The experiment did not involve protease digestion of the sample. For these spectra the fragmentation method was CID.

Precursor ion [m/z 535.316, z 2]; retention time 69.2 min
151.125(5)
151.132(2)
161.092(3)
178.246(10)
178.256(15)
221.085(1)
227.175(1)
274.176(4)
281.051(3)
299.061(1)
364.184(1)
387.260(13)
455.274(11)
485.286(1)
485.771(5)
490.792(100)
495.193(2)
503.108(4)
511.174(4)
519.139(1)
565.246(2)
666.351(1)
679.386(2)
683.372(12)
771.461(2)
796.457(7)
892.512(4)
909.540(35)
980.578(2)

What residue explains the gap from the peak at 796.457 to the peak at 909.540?
Gap: 113.083 | Match: leucine or isoleucine (L/I) | Residue mass: 113.084

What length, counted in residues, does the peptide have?
Residues: 11.

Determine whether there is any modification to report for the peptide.
None to report.

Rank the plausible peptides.
ILANDGVLLAA
Probability correct: 0.95
Alternative assignments: KEPQLSLLAA (0.05)
More than one sequence is compatible with the scan.

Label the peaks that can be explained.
[(161.09, "y2"), (227.18, "b2"), (274.18, "y3"), (387.26, "y4"), (666.35, "b7-NH3"), (683.37, "b7"), (796.46, "b8"), (892.51, "b9-NH3"), (909.54, "b9"), (980.58, "b10")]